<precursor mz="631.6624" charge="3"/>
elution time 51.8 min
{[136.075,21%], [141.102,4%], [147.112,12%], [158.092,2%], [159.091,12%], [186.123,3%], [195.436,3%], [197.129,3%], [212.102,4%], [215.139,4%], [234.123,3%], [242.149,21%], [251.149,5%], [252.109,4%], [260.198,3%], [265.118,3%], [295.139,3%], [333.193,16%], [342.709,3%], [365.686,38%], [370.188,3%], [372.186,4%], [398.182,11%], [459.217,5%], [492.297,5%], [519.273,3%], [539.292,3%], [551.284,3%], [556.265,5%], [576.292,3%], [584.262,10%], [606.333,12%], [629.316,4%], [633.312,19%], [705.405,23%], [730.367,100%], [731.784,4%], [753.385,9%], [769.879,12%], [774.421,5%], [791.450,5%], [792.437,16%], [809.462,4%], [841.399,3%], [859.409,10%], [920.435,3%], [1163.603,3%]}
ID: GALIHNVSK[GG]EPGGWWK [almost certain, 99%]
Modified residues: a diglycine remnant of ubiquitin on K9
Chemical formula: C87H129N25O23
Precursor mass error: -2.1 ppm
Intensity explained: 79%
Cleavages seen: 13 of 15
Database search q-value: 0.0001
Protein: 1-phosphatidylinositol 4,5-bisphosphate phosphodiesterase gamma-2 (Plcg2, Q8CIH5)
Location: 793-808
Order not shown by the fragments: G1-L3
Assigned peaks:
| m/z | ion |
|---|---|
| 730.367 | y6 |
| 365.686 | y6²⁺ |
| 705.405 | b7 |
| 242.149 | b3 |
| 633.312 | y5 |
| 333.193 | y2 |
| 792.437 | b8 |
| 606.333 | b6 |
| 147.112 | y1 |
| 769.879 | y12²⁺ |
| 159.091 | W immonium |
| 398.182 | int(PGGW) |
| 859.409 | y7 |
| 584.262 | int(PGGWW) |
| 774.421 | b8-H2O |
| 492.297 | b5 |
| 459.217 | int(SK[GG]E) |
| 251.149 | int(IH) |
| 252.109 | int(HN) |
| 212.102 | int(PGG) |
| 372.186 | int(K[GG]E) |
| 519.273 | y3 |
| 576.292 | y4 |
| 841.399 | y7-H2O |
| 1163.603 | b10 |
| 551.284 | y8²⁺ |

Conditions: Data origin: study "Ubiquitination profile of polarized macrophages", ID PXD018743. Organism: Mus musculus. Conditions of this sample: material: macrophages; treatment: vehicle (PBS); extract: K-ε-GG ubiquitin remnant peptide enrichment. For digestion, trypsin was used. MS instrument: Q Exactive | fragmentation: HCD.